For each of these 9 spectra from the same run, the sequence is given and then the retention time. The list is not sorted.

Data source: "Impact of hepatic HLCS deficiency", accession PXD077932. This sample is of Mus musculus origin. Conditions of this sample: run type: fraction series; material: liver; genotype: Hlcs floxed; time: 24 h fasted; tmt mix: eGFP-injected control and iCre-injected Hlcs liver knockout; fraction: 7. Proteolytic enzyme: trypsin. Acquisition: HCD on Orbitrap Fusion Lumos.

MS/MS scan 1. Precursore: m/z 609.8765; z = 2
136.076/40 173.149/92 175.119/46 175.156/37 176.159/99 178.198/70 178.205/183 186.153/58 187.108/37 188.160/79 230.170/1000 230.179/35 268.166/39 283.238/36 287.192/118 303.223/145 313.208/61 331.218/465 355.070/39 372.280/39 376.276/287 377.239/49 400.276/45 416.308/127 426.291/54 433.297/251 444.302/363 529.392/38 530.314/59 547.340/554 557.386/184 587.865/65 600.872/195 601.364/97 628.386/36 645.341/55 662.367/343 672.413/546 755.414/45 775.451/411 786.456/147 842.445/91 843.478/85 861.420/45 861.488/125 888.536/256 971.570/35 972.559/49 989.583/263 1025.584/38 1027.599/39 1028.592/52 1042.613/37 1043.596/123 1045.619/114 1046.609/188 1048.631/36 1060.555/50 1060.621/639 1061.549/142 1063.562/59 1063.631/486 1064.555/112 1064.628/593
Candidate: [TMT6plex]-TILN[Deamidated]NGK[TMT6plex] (prob. 0.99)
Ion assignments: 230.17 -> cleaved tag | 303.22 -> a1+ | 331.22 -> b1+ | 376.28 -> y1+ | 416.31 -> a2+ | 426.29 -> b2-H2O+ | 433.30 -> y2+ | 444.30 -> b2+ | 529.39 -> a3+ | 530.31 -> y3-NH3+ | 547.34 -> y3+ | 557.39 -> b3+ | 600.87 -> p-H2O++ | 601.36 -> p-NH3++ | 645.34 -> y4-NH3+ | 662.37 -> y4+ | 672.41 -> b4+ | 775.45 -> y5+ | 786.46 -> b5+ | 843.48 -> b6+ | 888.54 -> y6+
tR = 43.8 min

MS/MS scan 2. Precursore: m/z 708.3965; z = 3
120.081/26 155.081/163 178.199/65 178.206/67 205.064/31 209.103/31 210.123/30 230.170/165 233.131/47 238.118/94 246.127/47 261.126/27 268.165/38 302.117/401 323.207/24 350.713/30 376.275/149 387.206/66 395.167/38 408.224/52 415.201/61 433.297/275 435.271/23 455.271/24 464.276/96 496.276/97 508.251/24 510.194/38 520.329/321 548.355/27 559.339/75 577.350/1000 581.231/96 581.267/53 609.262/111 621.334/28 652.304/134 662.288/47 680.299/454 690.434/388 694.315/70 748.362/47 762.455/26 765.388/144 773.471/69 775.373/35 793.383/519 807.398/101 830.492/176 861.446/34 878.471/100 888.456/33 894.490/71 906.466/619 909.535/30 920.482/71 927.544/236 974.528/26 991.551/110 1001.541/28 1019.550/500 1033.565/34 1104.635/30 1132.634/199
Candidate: VGEGEHAILLLPGM[Oxidation]LGSGK[TMT6plex] (prob. 0.95)
Ion assignments: 155.08 -> internal-PG | 205.06 -> internal-GM[Oxidation] | 209.10 -> internal-HA | 230.17 -> cleaved tag | 233.13 -> internal-M[Oxidation]L-CO | 261.13 -> internal-M[Oxidation]L | 268.17 -> internal-LPG | 302.12 -> internal-PGM[Oxidation] | 376.28 -> y1+ | 395.17 -> internal-GEHA | 415.20 -> internal-LPGM[Oxidation] | 433.30 -> y2+ | 435.27 -> internal-HAIL | 464.28 -> y8-CH4SO++ | 496.28 -> y8++ | 520.33 -> y3+ | 559.34 -> y4-H2O+ | 577.35 -> y4+ | 581.27 -> a6+ | 609.26 -> b6+ | 652.30 -> a7+ | 662.29 -> b7-H2O+ | 680.30 -> b7+ | 690.43 -> y5+ | 765.39 -> a8+ | 773.47 -> y6-CH4SO+ | 775.37 -> b8-H2O+ | 793.38 -> b8+ | 830.49 -> y7-CH4SO+ | 878.47 -> a9+ | 888.46 -> b9-H2O+ | 894.49 -> y7+ | 906.47 -> b9+ | 927.54 -> y8-CH4SO+ | 991.55 -> y8+ | 1001.54 -> b10-H2O+ | 1019.55 -> b10+ | 1104.64 -> y9+ | 1132.63 -> b11+
tR = 61.1 min

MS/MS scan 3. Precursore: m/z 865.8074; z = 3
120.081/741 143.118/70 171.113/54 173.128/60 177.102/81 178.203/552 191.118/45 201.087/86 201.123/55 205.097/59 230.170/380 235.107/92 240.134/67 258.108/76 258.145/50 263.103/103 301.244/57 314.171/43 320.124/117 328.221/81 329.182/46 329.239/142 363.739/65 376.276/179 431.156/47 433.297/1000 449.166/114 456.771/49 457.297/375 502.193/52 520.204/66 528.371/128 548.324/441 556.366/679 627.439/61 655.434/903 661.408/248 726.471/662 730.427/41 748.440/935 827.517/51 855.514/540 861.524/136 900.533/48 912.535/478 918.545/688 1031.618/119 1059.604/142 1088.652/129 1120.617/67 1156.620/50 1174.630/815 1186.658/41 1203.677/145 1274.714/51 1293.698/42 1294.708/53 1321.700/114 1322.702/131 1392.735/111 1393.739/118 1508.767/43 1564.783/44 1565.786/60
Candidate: [TMT6plex]-VQVVAEGFDFAN[Deamidated]GIGISLDGK[TMT6plex] (prob. 0.99)
Ion assignments: 120.08 -> immonium F | 143.12 -> internal-VA-CO | 171.11 -> internal-VA | 173.13 -> internal-IS-CO | 177.10 -> internal-GF-CO | 201.09 -> internal-AE | 201.12 -> internal-IS | 205.10 -> internal-GF | 230.17 -> cleaved tag | 235.11 -> internal-FD-CO | 240.13 -> internal-GIS-H2O | 258.11 -> internal-AEG | 258.15 -> internal-GIS | 263.10 -> internal-FD | 301.24 -> a1+ | 320.12 -> internal-GFD | 329.24 -> b1+ | 376.28 -> y1+ | 433.30 -> y2+ | 449.17 -> internal-EGFD | 457.30 -> b2+ | 528.37 -> a3+ | 548.32 -> y3+ | 556.37 -> b3+ | 627.44 -> a4+ | 655.43 -> b4+ | 661.41 -> y4+ | 726.47 -> b5+ | 730.43 -> y5-H2O+ | 748.44 -> y5+ | 827.52 -> a6+ | 855.51 -> b6+ | 861.52 -> y6+ | 900.53 -> y7-H2O+ | 912.54 -> b7+ | 918.55 -> y7+ | 1059.60 -> b8+ | 1088.65 -> y9+ | 1156.62 -> b9-H2O+ | 1174.63 -> b9+ | 1186.66 -> y10-NH3+ | 1203.68 -> y10+ | 1274.71 -> y11+ | 1293.70 -> a10+ | 1294.71 -> a10+ iso1 | 1321.70 -> b10+ | 1322.70 -> b10+ iso1 | 1392.74 -> b11+ | 1393.74 -> b11+ iso1 | 1564.78 -> b13+ | 1565.79 -> b13+ iso1
tR = 74.5 min

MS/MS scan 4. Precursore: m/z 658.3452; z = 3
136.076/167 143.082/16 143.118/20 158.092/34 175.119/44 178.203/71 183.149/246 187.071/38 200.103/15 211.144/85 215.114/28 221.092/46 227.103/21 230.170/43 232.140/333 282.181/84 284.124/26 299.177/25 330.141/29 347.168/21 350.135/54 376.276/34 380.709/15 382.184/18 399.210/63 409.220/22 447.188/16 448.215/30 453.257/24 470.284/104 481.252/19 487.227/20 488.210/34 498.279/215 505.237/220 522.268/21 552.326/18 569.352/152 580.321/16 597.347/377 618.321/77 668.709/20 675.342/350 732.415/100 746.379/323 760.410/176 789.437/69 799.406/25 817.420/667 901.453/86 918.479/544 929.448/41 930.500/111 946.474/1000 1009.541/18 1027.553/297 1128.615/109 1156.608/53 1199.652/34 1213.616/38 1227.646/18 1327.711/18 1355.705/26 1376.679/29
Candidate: RAGNVVYGEPIAAGLGTDGR (prob. 0.99)
Ion assignments: 136.08 -> immonium Y | 143.08 -> internal-AA | 158.09 -> y1-NH3+ | 175.12 -> y1+ | 183.15 -> internal-PI-CO | 187.07 -> internal-GE | 200.10 -> internal-AAG | 211.14 -> internal-PI | 215.11 -> y2-NH3+ | 221.09 -> internal-YG | 227.10 -> internal-EP | 232.14 -> y2+ | 282.18 -> internal-PIA | 284.12 -> internal-GEP | 299.18 -> b6++ | 330.14 -> y3-NH3+ | 347.17 -> y3+ | 350.14 -> internal-YGE | 380.71 -> b7++ | 382.18 -> b4-NH3+ | 399.21 -> b4+ | 409.22 -> b8++ | 447.19 -> internal-YGEP | 448.22 -> y4+ | 470.28 -> a5+ | 481.25 -> b5-NH3+ | 487.23 -> y5-H2O+ | 488.21 -> y5-NH3+ | 498.28 -> b5+ | 505.24 -> y5+ | 522.27 -> b10++ | 569.35 -> a6+ | 580.32 -> b6-NH3+ | 597.35 -> b6+ | 618.32 -> y6+ | 675.34 -> y7+ | 732.42 -> a7+ | 746.38 -> y8+ | 760.41 -> b7+ | 918.48 -> a9+ | 929.45 -> b9-NH3+ | 930.50 -> y10+ | 946.47 -> b9+ | 1009.54 -> y11-H2O+ | 1027.55 -> y11+ | 1128.62 -> a11+ | 1156.61 -> b11+ | 1199.65 -> a12+ | 1213.62 -> y13+ | 1227.65 -> b12+ | 1327.71 -> a14+ | 1355.71 -> b14+ | 1376.68 -> y14+
tR = 47.6 min

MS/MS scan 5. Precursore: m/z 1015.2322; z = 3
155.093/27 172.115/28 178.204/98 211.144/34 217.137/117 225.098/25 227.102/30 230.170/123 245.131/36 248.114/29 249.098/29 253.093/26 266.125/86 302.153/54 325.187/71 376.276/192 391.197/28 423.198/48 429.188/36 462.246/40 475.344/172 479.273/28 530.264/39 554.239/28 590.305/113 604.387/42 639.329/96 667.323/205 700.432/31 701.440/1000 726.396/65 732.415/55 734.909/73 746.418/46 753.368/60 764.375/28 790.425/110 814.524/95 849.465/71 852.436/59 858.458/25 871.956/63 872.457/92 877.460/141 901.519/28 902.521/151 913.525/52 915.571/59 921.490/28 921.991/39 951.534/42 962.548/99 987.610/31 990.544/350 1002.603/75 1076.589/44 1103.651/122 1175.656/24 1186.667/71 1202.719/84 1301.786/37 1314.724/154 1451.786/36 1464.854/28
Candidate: MIGLDHPLIPVQHQYVVTSTIPEVK[TMT6plex] (prob. 0.99)
Ion assignments: 211.14 -> internal-PL | 217.14 -> a2+ | 225.10 -> internal-DH-CO | 227.10 -> internal-PE | 230.17 -> cleaved tag | 245.13 -> b2+ | 253.09 -> internal-DH | 266.13 -> internal-QH | 302.15 -> b3+ | 325.19 -> internal-PVQ | 376.28 -> y1+ | 391.20 -> internal-QYV | 423.20 -> internal-GLDH | 429.19 -> internal-HQY | 462.25 -> internal-PVQH | 475.34 -> y2+ | 530.26 -> b5+ | 590.31 -> internal-PVQHQ | 604.39 -> y3+ | 639.33 -> a6+ | 667.32 -> b6+ | 701.44 -> y4+ | 726.40 -> b13++ | 753.37 -> internal-PVQHQY | 764.38 -> b7+ | 790.43 -> b14++ | 814.52 -> y5+ | 849.47 -> a8+ | 871.96 -> b15++ | 872.46 -> b15++ iso1 | 877.46 -> b8+ | 915.57 -> y6+ | 921.49 -> b16++ | 921.99 -> b16++ iso1 | 962.55 -> a9+ | 990.54 -> b9+ | 1002.60 -> y7+ | 1103.65 -> y8+ | 1186.67 -> b11+ | 1202.72 -> y9+ | 1301.79 -> y10+ | 1314.72 -> b12+ | 1451.79 -> b13+ | 1464.85 -> y11+
tR = 63.1 min

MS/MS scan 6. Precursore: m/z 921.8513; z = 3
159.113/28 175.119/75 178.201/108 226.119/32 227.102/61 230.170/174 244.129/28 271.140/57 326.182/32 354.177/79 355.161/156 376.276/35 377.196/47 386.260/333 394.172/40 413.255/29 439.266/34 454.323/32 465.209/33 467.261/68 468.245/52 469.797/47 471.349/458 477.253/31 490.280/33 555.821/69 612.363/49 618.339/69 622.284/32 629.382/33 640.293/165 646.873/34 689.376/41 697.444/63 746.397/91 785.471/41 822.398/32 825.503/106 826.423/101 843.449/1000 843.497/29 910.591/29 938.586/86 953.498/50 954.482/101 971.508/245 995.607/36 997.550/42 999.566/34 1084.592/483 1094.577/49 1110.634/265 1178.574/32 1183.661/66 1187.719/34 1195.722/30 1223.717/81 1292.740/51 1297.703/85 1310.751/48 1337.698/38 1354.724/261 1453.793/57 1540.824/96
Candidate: LK[TMT6plex]PEQLGDISVGNVLQPGAGAIMAR (prob. 0.99)
Ion assignments: 175.12 -> y1+ | 226.12 -> internal-QP | 227.10 -> internal-PE | 230.17 -> cleaved tag | 244.13 -> internal-SVG | 271.14 -> internal-VGN | 354.18 -> internal-QPGA | 355.16 -> internal-PEQ | 377.20 -> y3+ | 413.26 -> b5++ | 454.32 -> b2-NH3+ | 467.26 -> internal-PGAGAI | 468.25 -> internal-PEQL | 469.80 -> b6++ | 471.35 -> b2+ | 490.28 -> y4+ | 555.82 -> b8++ | 612.36 -> b9++ | 618.34 -> y6+ | 640.29 -> internal-PEQLGD | 646.87 -> b10-H2O++ | 689.38 -> y7+ | 697.44 -> b4+ | 746.40 -> y8+ | 825.50 -> b5+ | 826.42 -> y9-NH3+ | 843.45 -> y9+ | 910.59 -> a6+ | 938.59 -> b6+ | 954.48 -> y10-NH3+ | 971.51 -> y10+ | 995.61 -> b7+ | 1084.59 -> y11+ | 1110.63 -> b8+ | 1183.66 -> y12+ | 1195.72 -> a9+ | 1223.72 -> b9+ | 1292.74 -> b10-H2O+ | 1297.70 -> y13+ | 1310.75 -> b10+ | 1337.70 -> y14-NH3+ | 1354.72 -> y14+ | 1453.79 -> y15+ | 1540.82 -> y16+
tR = 64.3 min

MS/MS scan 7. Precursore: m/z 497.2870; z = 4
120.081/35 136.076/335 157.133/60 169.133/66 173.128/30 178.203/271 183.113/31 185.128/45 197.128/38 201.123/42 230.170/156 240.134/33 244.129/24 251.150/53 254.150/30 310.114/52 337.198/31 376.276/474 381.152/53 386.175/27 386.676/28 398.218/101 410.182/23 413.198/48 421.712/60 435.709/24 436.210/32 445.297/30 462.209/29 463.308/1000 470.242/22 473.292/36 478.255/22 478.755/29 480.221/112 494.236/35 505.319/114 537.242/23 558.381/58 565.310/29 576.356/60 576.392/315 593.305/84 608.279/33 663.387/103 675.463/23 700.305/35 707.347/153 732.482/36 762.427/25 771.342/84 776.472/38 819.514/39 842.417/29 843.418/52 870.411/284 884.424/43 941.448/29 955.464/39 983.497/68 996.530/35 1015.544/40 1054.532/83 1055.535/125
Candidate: VAGHDINYLALSGVLSK[TMT6plex] (prob. 0.99)
Ion assignments: 136.08 -> immonium Y | 157.13 -> internal-LA-CO | 173.13 -> internal-LS-CO | 183.11 -> internal-LS-H2O | 185.13 -> internal-LA | 201.12 -> internal-LS | 230.17 -> cleaved tag | 244.13 -> internal-SGV | 310.11 -> internal-GHD | 376.28 -> y1+ | 381.15 -> internal-AGHD | 435.71 -> b8++ | 445.30 -> y2-H2O+ | 462.21 -> b5-H2O+ | 463.31 -> y2+ | 480.22 -> b5+ | 558.38 -> y3-H2O+ | 565.31 -> a6+ | 576.39 -> y3+ | 593.31 -> b6+ | 675.46 -> y4+ | 707.35 -> b7+ | 732.48 -> y5+ | 819.51 -> y6+ | 842.42 -> a8+ | 870.41 -> b8+ | 983.50 -> b9+ | 1054.53 -> b10+
tR = 64.0 min

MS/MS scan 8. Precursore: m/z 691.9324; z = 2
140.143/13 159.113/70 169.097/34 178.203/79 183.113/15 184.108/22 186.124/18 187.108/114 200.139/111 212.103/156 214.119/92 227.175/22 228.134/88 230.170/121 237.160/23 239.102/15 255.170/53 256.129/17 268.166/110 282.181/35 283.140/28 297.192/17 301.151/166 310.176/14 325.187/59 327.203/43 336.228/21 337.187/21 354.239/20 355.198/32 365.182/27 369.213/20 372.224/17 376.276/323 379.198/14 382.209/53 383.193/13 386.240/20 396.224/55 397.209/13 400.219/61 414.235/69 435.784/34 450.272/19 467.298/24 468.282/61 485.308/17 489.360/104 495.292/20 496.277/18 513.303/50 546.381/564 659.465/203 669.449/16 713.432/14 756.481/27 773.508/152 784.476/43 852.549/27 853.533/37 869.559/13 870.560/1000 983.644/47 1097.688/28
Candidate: VSVNLPNIGIK[TMT6plex] (prob. 0.99)
Ion assignments: 159.11 -> a2+ | 169.10 -> b2-H2O+ | 184.11 -> internal-PN-CO | 186.12 -> internal-VN-CO | 187.11 -> b2+ | 200.14 -> internal-NL-CO | 212.10 -> internal-PN | 214.12 -> internal-VN | 228.13 -> internal-NL | 230.17 -> cleaved tag | 268.17 -> b3-H2O+ | 283.14 -> internal-SVN-H2O | 301.15 -> internal-SVN | 325.19 -> internal-NLP | 327.20 -> internal-VNL | 372.22 -> a4+ | 376.28 -> y1+ | 382.21 -> b4-H2O+ | 383.19 -> b4-NH3+ | 400.22 -> b4+ | 414.24 -> internal-SVNL | 435.78 -> y6++ | 485.31 -> a5+ | 489.36 -> y2+ | 495.29 -> b5-H2O+ | 496.28 -> b5-NH3+ | 513.30 -> b5+ | 546.38 -> y3+ | 659.47 -> y4+ | 756.48 -> y5-NH3+ | 773.51 -> y5+ | 853.53 -> y6-NH3+ | 870.56 -> y6+ | 983.64 -> y7+ | 1097.69 -> y8+
tR = 60.8 min

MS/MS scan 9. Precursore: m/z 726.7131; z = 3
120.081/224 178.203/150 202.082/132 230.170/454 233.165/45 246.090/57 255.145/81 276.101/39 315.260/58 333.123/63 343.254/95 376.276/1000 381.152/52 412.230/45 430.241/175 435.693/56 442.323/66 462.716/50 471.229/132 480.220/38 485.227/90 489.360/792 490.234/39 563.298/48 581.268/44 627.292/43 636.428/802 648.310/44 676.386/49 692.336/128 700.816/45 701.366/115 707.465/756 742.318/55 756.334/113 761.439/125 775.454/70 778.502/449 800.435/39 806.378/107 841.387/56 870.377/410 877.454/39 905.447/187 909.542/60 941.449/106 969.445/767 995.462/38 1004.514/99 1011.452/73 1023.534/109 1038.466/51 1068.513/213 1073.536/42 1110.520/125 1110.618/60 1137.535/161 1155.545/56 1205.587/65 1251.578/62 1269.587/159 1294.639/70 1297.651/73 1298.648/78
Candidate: GAM[Oxidation]LTHENVVSNMAAFLK[TMT6plex] (prob. 0.99)
Ion assignments: 120.08 -> immonium F | 202.08 -> internal-SN | 230.17 -> cleaved tag | 246.09 -> internal-NM | 276.10 -> b3+ | 333.12 -> internal-SNM | 376.28 -> y1+ | 381.15 -> internal-HEN | 435.69 -> b8++ | 480.22 -> internal-HENV | 485.23 -> b9++ | 489.36 -> y2+ | 490.23 -> b5+ | 627.29 -> b6+ | 636.43 -> y3+ | 692.34 -> b7-CH4SO+ | 700.82 -> b13++ | 707.47 -> y4+ | 756.33 -> b7+ | 778.50 -> y5+ | 806.38 -> b8-CH4SO+ | 870.38 -> b8+ | 905.45 -> b9-CH4SO+ | 909.54 -> y6+ | 941.45 -> a9+ | 969.45 -> b9+ | 1004.51 -> b10-CH4SO+ | 1068.51 -> b10+ | 1110.62 -> y8+ | 1137.54 -> b11-H2O+ | 1155.55 -> b11+ | 1205.59 -> b12-CH4SO+ | 1251.58 -> b12-H2O+ | 1269.59 -> b12+
tR = 64.5 min